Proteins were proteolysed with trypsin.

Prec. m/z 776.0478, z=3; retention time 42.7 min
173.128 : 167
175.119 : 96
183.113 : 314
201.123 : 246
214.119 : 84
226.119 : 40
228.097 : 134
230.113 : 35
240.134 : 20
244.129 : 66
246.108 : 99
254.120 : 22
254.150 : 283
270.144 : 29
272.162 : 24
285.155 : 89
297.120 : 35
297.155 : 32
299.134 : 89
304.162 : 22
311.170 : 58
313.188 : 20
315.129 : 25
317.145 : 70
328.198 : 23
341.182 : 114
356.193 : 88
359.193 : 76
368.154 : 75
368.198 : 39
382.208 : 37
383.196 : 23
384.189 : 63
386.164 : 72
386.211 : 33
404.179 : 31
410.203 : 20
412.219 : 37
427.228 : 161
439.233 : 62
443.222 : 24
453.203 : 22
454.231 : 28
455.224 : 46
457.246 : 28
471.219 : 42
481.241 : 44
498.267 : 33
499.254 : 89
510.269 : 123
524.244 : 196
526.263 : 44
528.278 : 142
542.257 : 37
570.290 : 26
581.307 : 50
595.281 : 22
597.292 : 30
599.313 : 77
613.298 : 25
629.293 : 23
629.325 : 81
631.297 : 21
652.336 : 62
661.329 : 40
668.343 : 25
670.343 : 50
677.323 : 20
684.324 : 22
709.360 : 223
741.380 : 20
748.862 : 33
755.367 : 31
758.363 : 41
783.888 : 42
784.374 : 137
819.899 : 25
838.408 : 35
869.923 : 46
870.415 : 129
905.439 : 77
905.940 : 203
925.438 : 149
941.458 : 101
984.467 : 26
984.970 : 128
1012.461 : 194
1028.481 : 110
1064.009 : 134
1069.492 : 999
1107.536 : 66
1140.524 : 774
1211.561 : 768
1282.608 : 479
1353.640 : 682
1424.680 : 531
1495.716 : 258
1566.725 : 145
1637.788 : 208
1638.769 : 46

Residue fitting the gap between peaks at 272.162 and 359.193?
Taking the difference yields 87.031, in agreement with serine (S), residue mass 87.032.

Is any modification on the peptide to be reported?
No reportable modification.

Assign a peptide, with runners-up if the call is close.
{"LSASSAATAAAAAAAAGSSEGKGYER": 0.99}

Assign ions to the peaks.
175.119 y1, 304.162 y2, 524.244 y4, 652.336 y5, 709.360 y6, 838.408 y7, 925.438 y8, 1012.461 y9, 1069.492 y10, 1140.524 y11, 1211.561 y12, 1282.608 y13, 1353.640 y14, 677.323 y14^2, 1424.680 y15, 1495.716 y16, 783.888 y17^2, 1637.788 y18, 869.923 y19^2, 905.439 y20^2, 984.467 y22^2, 201.123 b2, 272.162 b3, 359.193 b4, 183.113 b2-18, 254.150 b3-18, 341.182 b4-18, 499.254 b6-18, 570.290 b7-18, 173.128 a2, 214.119 internal AAA, 226.119 internal AAT-18, 228.097 internal SAS-18, 230.113 internal SAA, 244.129 internal AAT, 246.108 internal SAS, 285.155 internal AAAA, 317.145 internal ASSA